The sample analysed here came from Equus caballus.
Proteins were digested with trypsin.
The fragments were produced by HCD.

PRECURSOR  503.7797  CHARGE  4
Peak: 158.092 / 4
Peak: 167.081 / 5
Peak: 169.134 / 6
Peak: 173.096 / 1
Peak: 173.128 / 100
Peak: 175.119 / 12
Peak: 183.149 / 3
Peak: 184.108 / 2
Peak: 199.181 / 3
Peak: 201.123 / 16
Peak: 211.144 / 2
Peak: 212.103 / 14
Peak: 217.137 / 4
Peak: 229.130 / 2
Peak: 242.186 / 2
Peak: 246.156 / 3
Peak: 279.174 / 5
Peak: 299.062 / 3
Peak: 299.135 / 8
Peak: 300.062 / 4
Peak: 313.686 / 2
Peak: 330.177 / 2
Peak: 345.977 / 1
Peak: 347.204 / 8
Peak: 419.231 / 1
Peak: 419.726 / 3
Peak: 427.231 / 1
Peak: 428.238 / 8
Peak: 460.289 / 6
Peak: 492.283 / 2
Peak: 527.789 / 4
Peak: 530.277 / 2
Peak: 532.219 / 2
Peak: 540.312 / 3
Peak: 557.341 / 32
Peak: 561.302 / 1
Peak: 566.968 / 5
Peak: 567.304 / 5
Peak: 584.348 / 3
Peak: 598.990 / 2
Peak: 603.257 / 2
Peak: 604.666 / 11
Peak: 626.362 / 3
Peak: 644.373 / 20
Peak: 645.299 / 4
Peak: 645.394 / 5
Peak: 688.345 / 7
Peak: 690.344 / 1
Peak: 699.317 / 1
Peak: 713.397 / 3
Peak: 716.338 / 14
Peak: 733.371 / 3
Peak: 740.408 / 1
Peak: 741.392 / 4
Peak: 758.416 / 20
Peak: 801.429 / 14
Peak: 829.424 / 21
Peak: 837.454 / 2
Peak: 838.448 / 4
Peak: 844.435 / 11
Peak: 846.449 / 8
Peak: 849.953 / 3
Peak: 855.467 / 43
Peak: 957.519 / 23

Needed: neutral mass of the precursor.
It is 2011.090 Da, since (m/z − 1.00728) × 4 gives that value.

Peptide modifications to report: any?
None to report.

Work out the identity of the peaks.
158.092 -> y1-NH3, 173.128 -> a2, 175.119 -> y1, 183.149 -> internal PL-CO, 184.108 -> internal PN-CO, 201.123 -> b2, 211.144 -> internal PL, 212.103 -> internal PN, 229.130 -> y2-NH3, 242.186 -> internal LK, 246.156 -> y2, 279.174 -> y5^2, 299.135 -> internal PNS, 313.686 -> y6-H2O^2, 330.177 -> y3-NH3, 347.204 -> y3, 419.231 -> y8-H2O^2, 419.726 -> y8-NH3^2, 427.231 -> internal KPNS, 428.238 -> y8^2, 460.289 -> y4, 492.283 -> y9^2, 530.277 -> internal LMER, 532.219 -> internal MERD, 540.312 -> y5-NH3, 557.341 -> y5, 566.968 -> y15^3, 567.304 -> y15^3 isotope, 584.348 -> y11^2, 604.666 -> y16^3, 626.362 -> y6-H2O, 644.373 -> y6, 740.408 -> y7-H2O, 741.392 -> y7-NH3, 758.416 -> y7, 837.454 -> y8-H2O, 838.448 -> y8-NH3, 849.953 -> y15^2, 855.467 -> y8

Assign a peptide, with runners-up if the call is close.
SLLMERDALKPNSPLTAR
Certainty: confident
Other candidates: n/a

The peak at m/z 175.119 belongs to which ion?
m/z 175.119 represents y1, namely the last residue (R), charge 1+.